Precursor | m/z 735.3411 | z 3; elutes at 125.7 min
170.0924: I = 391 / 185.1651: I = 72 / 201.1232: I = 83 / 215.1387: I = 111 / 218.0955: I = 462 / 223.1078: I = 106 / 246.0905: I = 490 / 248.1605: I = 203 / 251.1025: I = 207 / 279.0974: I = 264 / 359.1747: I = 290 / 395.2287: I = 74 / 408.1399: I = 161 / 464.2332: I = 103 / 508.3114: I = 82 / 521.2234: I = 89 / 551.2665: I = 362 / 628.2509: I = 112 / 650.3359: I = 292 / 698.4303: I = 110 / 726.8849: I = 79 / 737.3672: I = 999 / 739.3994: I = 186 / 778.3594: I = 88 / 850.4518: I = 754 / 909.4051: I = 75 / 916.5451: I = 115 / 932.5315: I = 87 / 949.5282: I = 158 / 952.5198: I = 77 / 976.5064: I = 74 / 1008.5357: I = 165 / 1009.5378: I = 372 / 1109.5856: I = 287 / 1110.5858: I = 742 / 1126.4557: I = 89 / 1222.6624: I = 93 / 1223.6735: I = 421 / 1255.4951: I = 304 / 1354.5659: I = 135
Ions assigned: 248.1605 [y2 +TK]; 464.2332 [y4 +TD]; 551.2665 [y5 +S]; 650.3359 [y6 +V]; 737.3672 [y7 +S]; 850.4518 [y8 +I]; 949.5282 [y9 +V]; 279.0974 [b2 +YD]; 408.1399 [b3 +E]; 521.2234 [b4 +L]; 778.3594 [b6 +KE]; 909.4051 [b7 +M]; 1126.4557 [b9 +GC(+57.02)]; 1255.4951 [b10 +E]; 628.2509 [b10++]; 1354.5659 [b11 +V]; 251.1025 [a2]; 201.1232 [internal IS]
Potential peptides:
* YDELKEMGC(+57.02)EVISVSTDTK [0.99]
Mods: carbamidomethylation on C9; Chemical formula: C92H150N22O36S2; Theoretical neutral mass: 2203.0025 Da; Mass error: -0.4 ppm; Matched intensity: 48%; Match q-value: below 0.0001; Taxon: Aquifex aeolicus; Measured neutral mass: 2203.001 Da; Residues whose order the peaks leave open: Y1-D2, K5-E6, G8-C9, T16-D17, T18-K19
Likely co-fragmented peptide: NMLTGNVTELTFK/2 at m/z 734.38, with 246.0905 [b2]; 359.1747 [b3]; 395.2287 [y3]; 508.3114 [y4]; 1008.5357 [y9]; 1109.5856 [y10]; 1222.6624 [y11]

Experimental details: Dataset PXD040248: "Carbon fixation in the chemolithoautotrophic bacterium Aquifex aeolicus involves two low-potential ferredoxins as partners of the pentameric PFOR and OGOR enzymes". Derived from Aquifex aeolicus. Experimental condition: strain: VF5; material: cells; medium: SME mineral medium with thiosulfate under H2/CO2; time: late exponential phase; extract: total protein extract (5% SDS), S-Trap digestion. Digested with trypsin. Setup: Q Exactive, HCD.